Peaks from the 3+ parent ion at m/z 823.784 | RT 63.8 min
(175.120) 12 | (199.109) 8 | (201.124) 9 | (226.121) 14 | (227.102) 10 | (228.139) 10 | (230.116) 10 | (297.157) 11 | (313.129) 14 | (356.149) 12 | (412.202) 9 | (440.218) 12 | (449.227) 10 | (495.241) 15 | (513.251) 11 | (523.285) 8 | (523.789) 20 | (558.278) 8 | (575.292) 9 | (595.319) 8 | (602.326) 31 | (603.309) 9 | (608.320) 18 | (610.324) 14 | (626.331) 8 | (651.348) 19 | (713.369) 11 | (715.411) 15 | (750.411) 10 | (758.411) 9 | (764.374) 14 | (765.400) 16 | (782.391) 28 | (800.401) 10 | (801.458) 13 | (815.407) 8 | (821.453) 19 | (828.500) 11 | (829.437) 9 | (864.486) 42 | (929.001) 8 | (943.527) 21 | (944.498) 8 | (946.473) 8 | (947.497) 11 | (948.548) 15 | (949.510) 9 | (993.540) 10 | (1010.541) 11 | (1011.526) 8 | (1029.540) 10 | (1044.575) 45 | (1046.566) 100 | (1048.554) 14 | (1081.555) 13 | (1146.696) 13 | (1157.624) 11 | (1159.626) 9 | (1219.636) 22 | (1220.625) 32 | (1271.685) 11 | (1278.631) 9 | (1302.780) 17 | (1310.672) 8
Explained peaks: 523.29 [y5], 651.35 [y7 +GA], 750.41 [y8 +V], 821.45 [y9 +A], 949.51 [y10 +Q], 1046.57 [y11 +P], 523.79 [y11(2+)], 1159.63 [y12 +I], 313.13 [b2 +[+27.9949]-HF], 412.20 [b3 +V], 513.25 [b4 +T], 626.33 [b5 +I], 713.37 [b6 +S], 800.40 [b7 +S], 449.23 [b8(2+) +P], 1010.54 [b9 +L], 1081.56 [b10 +A], 1310.67 [b12 +TQ], 201.12 [y2-NH3], 1029.54 [y11-NH3], 495.24 [b4-H2O], 608.32 [b5-H2O], 782.39 [b7-H2O], 440.22 [b8-H2O(2+)], 226.12 [int. PQ], 230.12 [int. TQ], 297.16 [int. PQA]
Sequence: [+27.9949]-HFVTISSPLATQIPQAVGAAYAAK - probable, 85%; else something unlisted - unlikely, 15%
Elemental formula: C113H177N29O33
Calculated monoisotopic mass: 2468.3064 Da
Source protein: 2-oxoisovalerate dehydrogenase subunit alpha, mitochondrial (BCKDHA, P12694)
Residues: 201-224
Species: Homo sapiens

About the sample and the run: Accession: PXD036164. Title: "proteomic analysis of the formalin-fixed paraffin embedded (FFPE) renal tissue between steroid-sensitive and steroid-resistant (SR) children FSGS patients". Source organism: Homo sapiens. The sample: material: kidney biopsy, formalin-fixed paraffin-embedded; clinical group: focal segmental glomerulosclerosis (children). The proteins had been digested by trypsin. Fragment spectra were generated by HCD and measured on Q Exactive HF.